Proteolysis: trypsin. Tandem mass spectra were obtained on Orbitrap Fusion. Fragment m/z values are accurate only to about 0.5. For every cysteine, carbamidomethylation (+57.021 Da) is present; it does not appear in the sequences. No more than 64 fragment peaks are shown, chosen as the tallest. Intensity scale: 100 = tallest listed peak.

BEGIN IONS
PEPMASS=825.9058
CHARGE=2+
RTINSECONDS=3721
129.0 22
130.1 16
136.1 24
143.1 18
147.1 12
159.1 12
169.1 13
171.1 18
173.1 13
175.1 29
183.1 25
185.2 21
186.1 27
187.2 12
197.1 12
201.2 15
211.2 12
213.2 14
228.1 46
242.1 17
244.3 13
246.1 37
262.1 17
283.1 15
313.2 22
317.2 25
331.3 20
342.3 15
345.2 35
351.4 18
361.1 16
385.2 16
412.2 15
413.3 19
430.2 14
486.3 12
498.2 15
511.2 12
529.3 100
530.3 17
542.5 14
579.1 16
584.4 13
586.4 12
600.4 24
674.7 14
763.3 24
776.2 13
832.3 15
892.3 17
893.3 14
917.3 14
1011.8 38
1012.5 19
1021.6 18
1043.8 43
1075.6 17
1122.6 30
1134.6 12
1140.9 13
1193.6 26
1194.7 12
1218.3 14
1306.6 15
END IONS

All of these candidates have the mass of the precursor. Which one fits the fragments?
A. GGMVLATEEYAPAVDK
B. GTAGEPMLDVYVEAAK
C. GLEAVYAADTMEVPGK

Result: A, GGMVLATEEYAPAVDK. For the b and y ions, the match counts are 14 for A, 3 for B and 4 for C.

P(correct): 0.99
Assigned peaks: 147.1: y1, 262.1: y2, 361.1: y3, 600.4: y6, 763.3: y7, 1021.6: y9, 1122.6: y10, 1193.6: y11, 1306.6: y12, 246.1: b3, 345.2: b4, 129.0: y1-H2O, 228.1: b3-H2O, 317.2: a4, 430.2: a5, 511.2: b6-H2O or y9 2+, 529.3: y5 or b6, 136.1: immonium Y, 1194.7: y11 13C